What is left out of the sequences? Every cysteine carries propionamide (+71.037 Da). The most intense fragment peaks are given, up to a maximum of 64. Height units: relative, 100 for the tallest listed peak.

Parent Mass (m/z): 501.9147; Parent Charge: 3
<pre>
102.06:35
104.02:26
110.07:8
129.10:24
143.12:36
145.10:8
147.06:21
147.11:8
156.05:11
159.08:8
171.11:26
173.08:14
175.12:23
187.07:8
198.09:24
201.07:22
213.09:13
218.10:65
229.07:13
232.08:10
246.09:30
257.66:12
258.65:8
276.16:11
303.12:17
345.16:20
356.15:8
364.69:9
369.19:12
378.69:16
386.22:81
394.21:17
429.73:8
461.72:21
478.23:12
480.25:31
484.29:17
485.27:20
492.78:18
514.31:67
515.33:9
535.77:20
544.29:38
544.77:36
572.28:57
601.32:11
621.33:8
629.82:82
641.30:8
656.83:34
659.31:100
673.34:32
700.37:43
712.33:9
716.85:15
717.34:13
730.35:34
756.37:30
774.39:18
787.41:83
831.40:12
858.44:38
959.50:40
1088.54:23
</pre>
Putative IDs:
1. ACGIETASGEPNRK (confidence 0.99)
Molecular formula: C60H102N20O23S | Calculated monoisotopic mass: 1502.7147 Da | Intensity explained: 45% | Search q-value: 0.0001 | Protein: Large ribosomal subunit protein uL11 (rplK, A0A1M6LZB5) | Residues: 82-95 | Neutral mass: 1502.722 Da
Peak identities:
mz,ion
102.06,immonium E
129.10,y1-H2O
147.11,y1
218.10,a2
246.09,b2
257.66,y4 2+
303.12,b3
345.16,CGI internal
394.21,y7 2+
429.73,y8 2+
478.23,y13 3+
480.25,y9 2+
514.31,y4
535.77,y10-H2O 2+
544.77,y10 2+
601.32,y11 2+
629.82,y12 2+
700.37,y6
716.85,y13 2+
787.41,y7
858.44,y8
959.50,y9
1088.54,y10

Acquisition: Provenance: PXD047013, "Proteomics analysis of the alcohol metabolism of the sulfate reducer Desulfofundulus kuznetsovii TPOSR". The sample comes from Desulfofundulus sp. TPOSR. Experimental condition: strain: TPOSR (DSM 110707); genome: GCF_011393055.1; material: cells; treatment: lactate (20 mM) as electron donor; time: mid-exponential phase. The sample was digested using trypsin. Recorded with HCD fragmentation (instrument: Orbitrap Exploris 480).